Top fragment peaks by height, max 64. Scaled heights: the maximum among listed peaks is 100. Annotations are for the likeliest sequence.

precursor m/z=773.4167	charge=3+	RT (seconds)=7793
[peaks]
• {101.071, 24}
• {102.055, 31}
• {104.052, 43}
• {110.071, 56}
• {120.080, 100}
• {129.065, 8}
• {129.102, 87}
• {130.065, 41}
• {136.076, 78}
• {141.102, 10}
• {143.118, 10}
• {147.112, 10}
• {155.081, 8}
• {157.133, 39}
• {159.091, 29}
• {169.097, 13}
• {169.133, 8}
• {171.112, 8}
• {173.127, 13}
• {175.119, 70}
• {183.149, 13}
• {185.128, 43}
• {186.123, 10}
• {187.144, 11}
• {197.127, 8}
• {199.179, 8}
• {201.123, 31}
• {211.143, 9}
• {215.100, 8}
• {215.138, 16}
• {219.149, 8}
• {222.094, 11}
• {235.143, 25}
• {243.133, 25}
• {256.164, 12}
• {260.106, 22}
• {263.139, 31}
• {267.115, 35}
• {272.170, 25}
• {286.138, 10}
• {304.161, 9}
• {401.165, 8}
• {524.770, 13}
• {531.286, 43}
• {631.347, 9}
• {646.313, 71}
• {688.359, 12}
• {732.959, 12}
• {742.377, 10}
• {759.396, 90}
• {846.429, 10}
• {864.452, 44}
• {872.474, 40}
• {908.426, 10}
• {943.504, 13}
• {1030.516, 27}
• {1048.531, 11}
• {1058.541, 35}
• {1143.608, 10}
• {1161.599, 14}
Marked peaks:
  175.12 y1
  304.16 y2
  531.29 y4
  646.31 y5
  759.40 y6
  872.47 y7
  943.50 y8
  1058.54 y9
  185.13 b2
  256.16 b3
  864.45 b9
  1048.53 b11
  524.77 b11^2
  688.36 b14^2
  742.38 y6-17
  1030.52 b11-18
  1143.61 b12-18
  157.13 a2
  141.10 internal AP-28
  169.10 internal AP
  173.13 internal SL-28
  201.12 internal SL
  215.10 internal VD
  215.14 internal LE-28
  243.13 internal LE
  286.14 internal VDA
  101.07 immonium Q
  102.06 immonium E
  110.07 immonium H
First choice: LAALEGHTAPSLVDALLDQVER
Probability correct: 99%
Not ruled out: none in contention
Mods: none
Calculated monoisotopic mass: 2317.2278 Da
Error: +0.2 ppm
Backbone bonds with an ion: 12 of 21
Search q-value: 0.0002
Source protein: TNFAIP3-interacting protein 2 (Tnip2, Q99JG7)
Organism: Mus musculus
Measured neutral mass: 2317.228 Da
Residues the ladder does not order: L1-A2, L4-A9, P10-S11, L12-V13, Q19-V20

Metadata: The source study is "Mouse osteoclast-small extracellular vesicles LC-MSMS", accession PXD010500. Sample: Mus musculus. Proteomic profiling of small extracellular vesicles secreted by maturing osteoclasts differentiated from the mouse RAW264.7 cell line with RANKL and M-CSF. A single run of the vesicle fraction was analyzed to catalogue vesicle proteins. Serial centrifugation of culture supernatant, 100,000 g pellet; NP-40 lysis, DTT/iodoacetamide, two-step trypsin digestion; C18 nanoLC 220 min gradient, Q Exactive data-dependent top15 HCD. Digest: trypsin. Instrument for these spectra: Q Exactive.